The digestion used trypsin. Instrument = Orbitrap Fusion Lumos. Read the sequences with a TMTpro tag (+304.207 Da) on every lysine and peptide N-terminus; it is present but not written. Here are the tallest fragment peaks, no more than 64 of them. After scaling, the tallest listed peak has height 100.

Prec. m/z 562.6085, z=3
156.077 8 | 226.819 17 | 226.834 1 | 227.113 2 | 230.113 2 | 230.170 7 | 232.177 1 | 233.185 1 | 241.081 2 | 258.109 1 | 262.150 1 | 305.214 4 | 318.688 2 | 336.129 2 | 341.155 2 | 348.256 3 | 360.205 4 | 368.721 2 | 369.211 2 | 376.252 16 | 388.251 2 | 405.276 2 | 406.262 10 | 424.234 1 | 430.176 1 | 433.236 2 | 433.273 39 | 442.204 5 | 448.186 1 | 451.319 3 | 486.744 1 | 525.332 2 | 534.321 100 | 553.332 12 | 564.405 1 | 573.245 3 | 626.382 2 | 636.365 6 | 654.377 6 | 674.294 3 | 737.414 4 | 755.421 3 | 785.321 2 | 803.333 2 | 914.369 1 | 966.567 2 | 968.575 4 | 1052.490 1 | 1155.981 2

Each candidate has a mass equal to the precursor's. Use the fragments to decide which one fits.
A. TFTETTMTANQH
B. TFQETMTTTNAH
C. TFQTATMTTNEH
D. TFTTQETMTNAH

D

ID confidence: 99%
Fragment annotation:
156.077	y1
227.113	y2
341.155	y3
442.204	y4
573.245	y5
674.294	y6
803.333	y7
406.262	b1
553.332	b2
654.377	b3
755.421	b4
785.321	y7-H2O
914.369	y8-NH3
636.365	b3-H2O
737.414	b4-H2O
525.332	a2
626.382	a3
448.186	TMTN internal
305.214	whole tag